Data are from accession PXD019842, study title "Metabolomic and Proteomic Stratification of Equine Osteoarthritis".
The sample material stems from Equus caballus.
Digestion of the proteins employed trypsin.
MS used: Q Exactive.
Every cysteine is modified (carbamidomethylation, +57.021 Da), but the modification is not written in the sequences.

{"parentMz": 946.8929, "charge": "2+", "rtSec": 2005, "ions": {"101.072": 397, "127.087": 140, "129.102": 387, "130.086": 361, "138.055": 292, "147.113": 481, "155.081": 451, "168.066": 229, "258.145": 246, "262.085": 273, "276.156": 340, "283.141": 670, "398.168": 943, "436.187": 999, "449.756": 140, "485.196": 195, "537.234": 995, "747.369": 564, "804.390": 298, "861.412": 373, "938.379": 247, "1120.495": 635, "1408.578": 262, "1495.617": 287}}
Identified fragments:
| m/z | ion |
|---|---|
| 436.187 | y3 |
| 537.234 | y4 |
| 398.168 | b4 |
| 283.141 | b3 |
| 1120.495 | y11 |
| 747.369 | y6 |
| 147.113 | y1 |
| 155.081 | b2 |
| 101.072 | immonium Q |
| 129.102 | y1-H2O |
| 861.412 | y8 |
| 130.086 | y1-NH3 |
| 276.156 | y2 |
| 804.390 | y7 |
| 1495.617 | y14 |
| 262.085 | int TC |
| 1408.578 | y13 |
| 938.379 | p-NH3^2 |
| 258.145 | y2-H2O |
| 485.196 | b5 |
| 127.087 | a2 |
Possible sequences:
- PGQDSCQGDSGGPLTCEK: very high
Modified residues: only the fixed ones | Elemental formula: C73H117N23O32S2 | Monoisotopic mass: 1891.7676 Da | Share of listed intensity explained: 94% | Bonds covered: 12 of 17 | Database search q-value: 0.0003 | Stretches of unproven order: P1-G2, C6-Q7, G8-S10, P13-L14